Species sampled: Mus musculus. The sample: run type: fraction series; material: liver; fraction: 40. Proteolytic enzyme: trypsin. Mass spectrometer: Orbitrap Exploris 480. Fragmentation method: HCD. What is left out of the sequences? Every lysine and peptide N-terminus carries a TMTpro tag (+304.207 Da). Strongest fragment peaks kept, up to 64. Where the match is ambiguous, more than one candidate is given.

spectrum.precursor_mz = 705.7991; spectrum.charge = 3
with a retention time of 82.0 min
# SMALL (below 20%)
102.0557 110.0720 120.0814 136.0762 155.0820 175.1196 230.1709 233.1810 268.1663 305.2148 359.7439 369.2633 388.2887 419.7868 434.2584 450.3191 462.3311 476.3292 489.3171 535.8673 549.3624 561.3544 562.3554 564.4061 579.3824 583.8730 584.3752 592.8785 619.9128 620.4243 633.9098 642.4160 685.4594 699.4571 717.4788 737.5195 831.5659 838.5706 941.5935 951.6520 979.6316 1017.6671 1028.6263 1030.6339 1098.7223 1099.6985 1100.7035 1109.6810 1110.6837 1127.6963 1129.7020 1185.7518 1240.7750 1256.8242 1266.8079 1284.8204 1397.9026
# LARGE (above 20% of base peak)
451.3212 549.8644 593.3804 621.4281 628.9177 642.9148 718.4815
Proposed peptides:
1. KTLFSVLPGLK (prob. 0.99)
Modified residues: only the fixed ones | Elemental formula: C82[13C]21H174N16[15N]6O23 | Theoretical neutral mass: 2114.3649 Da | Explained intensity: 71% | From protein: Inter alpha-trypsin inhibitor, heavy chain 4 (Itih4, A6X935) | Stretches of unproven order: none
Peaks accounted for: y1 (451.3212); y2 (564.4061); y3 (621.4281); y4 (718.4815); y4++ (359.7439); y5 (831.5659); y7 (1017.6671); b1 (737.5195); b1++ (369.2633); b2 (838.5706); b2++ (419.7868); b3 (951.6520); b3++ (476.3292); b4 (1098.7223); b4++ (549.8644); b5 (1185.7518); b5++ (593.3804); b6 (1284.8204); b6++ (642.9148); b7 (1397.9026); b7++ (699.4571); b5-H2O++ (584.3752); b6-H2O (1266.8079); b6-H2O++ (633.9098); a6 (1256.8242); internal-PG (155.0820); internal-LPG (268.1663); F immonium (120.0814); whole tag (305.2148)